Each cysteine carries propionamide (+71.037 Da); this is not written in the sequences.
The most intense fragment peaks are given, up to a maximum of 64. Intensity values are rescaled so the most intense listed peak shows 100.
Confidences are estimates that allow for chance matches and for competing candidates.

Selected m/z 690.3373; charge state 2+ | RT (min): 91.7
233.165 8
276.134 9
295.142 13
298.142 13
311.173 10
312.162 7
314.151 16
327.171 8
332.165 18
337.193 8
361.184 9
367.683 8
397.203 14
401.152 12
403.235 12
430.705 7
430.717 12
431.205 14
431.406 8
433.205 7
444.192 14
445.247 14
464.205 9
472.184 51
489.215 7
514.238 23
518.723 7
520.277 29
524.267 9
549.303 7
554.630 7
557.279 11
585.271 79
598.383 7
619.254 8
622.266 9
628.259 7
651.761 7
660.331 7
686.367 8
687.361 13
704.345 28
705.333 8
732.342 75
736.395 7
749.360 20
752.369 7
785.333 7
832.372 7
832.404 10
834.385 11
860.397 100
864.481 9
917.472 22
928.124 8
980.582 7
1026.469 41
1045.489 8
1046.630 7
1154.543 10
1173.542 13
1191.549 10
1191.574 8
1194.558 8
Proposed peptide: CPEAIFQPSFLG (prob. 0.50); alternatively CPEALFQPSFLG (prob. 0.50)
Annotated peaks under the best match: 276.134 int FQ | 298.142 int PEA | 401.152 b3 | 444.192 a4 | 445.247 int PSFL | 472.184 b4 | 520.277 y5 | 557.279 a5 | 585.271 b5 | 704.345 a6 | 732.342 b6 | 832.404 a7 | 860.397 b7 | 1026.469 b9-H2O | 1173.542 b10-H2O | 1191.549 b10

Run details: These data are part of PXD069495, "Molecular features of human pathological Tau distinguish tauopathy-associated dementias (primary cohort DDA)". Sample species: Homo sapiens. Recorded for this sample: material: cerebral cortex; clinical group: chronic traumatic encephalopathy; extract: sarkosyl-insoluble fraction. The digestion used trypsin. The experiment used timsTOF Pro as its mass spectrometer.